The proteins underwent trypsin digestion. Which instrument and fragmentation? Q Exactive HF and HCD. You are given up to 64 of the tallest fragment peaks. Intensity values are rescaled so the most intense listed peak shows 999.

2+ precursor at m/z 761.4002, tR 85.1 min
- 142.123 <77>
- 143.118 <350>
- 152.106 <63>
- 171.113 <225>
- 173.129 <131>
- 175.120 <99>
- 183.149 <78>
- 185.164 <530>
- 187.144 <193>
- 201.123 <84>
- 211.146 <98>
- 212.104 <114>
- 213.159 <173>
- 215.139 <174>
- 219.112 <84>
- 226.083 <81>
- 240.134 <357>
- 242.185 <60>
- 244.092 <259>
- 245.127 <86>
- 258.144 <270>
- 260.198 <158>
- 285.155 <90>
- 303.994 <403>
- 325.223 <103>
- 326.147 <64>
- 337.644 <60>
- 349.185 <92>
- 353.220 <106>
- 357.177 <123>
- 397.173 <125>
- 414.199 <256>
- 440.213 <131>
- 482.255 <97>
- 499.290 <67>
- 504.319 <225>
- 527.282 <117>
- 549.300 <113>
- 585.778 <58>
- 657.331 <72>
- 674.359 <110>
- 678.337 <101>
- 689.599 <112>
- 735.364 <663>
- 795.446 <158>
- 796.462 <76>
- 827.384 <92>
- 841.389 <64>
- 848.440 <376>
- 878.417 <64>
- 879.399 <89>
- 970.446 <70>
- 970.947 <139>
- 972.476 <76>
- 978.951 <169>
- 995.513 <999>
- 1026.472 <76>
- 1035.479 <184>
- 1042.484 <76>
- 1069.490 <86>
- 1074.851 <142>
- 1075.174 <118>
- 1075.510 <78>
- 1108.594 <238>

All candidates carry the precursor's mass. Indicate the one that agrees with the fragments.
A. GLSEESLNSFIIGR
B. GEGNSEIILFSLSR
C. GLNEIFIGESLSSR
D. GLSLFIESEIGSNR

(C)
Matched b and y ions per candidate: 3 for A, 2 for B, 13 for C and 3 for D.

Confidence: very high
Ions assigned: 175.120: y1; 349.185: y3; 549.300: y5; 678.337: y6; 735.364: y7; 848.440: y8; 995.513: y9; 1108.594: y10; 171.113: b2; 285.155: b3; 414.199: b4; 527.282: b5; 674.359: b6; 245.127: y2-NH3; 397.173: b4-NH3; 657.331: b6-NH3; 143.118: a2; 499.290: a5; 357.177: LNE internal